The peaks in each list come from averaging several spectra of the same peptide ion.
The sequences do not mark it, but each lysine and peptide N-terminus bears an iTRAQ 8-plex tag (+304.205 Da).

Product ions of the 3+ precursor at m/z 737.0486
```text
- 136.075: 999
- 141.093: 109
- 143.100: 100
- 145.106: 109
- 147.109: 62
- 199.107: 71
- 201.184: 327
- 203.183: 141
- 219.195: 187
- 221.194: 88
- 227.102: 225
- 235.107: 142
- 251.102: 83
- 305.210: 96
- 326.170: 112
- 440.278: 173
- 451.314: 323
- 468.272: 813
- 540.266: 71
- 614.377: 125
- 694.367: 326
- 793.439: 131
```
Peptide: YPEVVDFYDYYK, 0.90
Modifications: only the fixed ones
Monoisotopic mass: 2208.1240 Da
Share of listed intensity explained: 72%
Backbone bonds with an ion: 5 of 11
Protein: Ferredoxin-dependent glutamate synthase 1, chloroplastic/mitochondrial (GLU1, Q9ZNZ7)
Protein positions: 419-430
Taxon: Arabidopsis thaliana
Residues whose order the peaks leave open: P2-E3, V5-Y10
Annotated peaks: immonium Y = 136.075 | b1+ = 468.272 | b3+ = 694.367 | y1+ = 451.314 | int PE = 227.102 | a1+ = 440.278 | b4+ = 793.439 | y2+ = 614.377 | int PEV = 326.170 | whole tag = 305.210 | int PE-CO = 199.107 | int PEVVD = 540.266

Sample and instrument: Sample organism: Arabidopsis thaliana. The method of fragmentation was HCD.